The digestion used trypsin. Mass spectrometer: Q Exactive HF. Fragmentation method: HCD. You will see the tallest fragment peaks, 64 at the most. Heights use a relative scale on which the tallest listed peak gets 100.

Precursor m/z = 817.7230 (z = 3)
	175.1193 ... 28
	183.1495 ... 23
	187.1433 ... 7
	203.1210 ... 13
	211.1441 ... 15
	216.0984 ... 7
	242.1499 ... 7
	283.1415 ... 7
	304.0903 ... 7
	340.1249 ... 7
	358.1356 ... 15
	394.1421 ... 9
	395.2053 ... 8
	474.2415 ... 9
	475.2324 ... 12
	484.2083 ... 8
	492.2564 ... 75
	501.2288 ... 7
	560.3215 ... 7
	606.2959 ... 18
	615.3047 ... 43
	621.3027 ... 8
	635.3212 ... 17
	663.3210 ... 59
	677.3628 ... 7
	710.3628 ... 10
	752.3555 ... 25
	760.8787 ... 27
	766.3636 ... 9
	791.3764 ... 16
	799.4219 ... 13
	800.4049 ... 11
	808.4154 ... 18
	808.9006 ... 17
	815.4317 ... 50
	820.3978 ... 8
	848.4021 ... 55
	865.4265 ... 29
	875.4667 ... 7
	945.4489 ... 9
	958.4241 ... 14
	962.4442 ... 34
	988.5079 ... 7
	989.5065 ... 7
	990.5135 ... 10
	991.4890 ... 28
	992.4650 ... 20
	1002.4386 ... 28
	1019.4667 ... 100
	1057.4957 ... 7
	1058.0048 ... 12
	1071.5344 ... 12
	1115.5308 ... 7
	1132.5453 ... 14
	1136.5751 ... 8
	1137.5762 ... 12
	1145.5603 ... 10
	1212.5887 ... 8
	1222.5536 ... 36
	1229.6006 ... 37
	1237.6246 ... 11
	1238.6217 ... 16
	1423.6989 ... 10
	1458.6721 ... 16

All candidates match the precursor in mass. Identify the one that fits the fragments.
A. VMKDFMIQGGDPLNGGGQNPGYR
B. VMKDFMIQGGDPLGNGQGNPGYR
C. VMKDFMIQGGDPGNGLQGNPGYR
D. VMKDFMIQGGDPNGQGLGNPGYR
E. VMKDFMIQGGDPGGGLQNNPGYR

(B)
Counting the matched b and y ions gives 17 for A, 19 for B, 16 for C, 15 for D and 15 for E.

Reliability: firm, 99%
Peaks accounted for:
  175.1193 y1+
  395.2053 y3+
  492.2564 y4+
  606.2959 y5+
  663.3210 y6+
  791.3764 y7+
  848.4021 y8+
  962.4442 y9+
  1019.4667 y10+
  1132.5453 y11+
  1229.6006 y12+
  615.3047 y12++
  1458.6721 y15+
  474.2415 b4+
  621.3027 b5+
  752.3555 b6+
  865.4265 b7+
  1222.5536 b11+
  1057.4957 b21++
  475.2324 y4-NH3+
  1002.4386 y10-NH3+
  1115.5308 y11-NH3+
  1212.5887 y12-NH3+
  203.1210 a2+
  183.1495 internal PL-CO
  211.1441 internal PL
  242.1499 internal IQ
  358.1356 internal QGGD
  394.1421 internal DFM
  1058.0048 b21++ iso1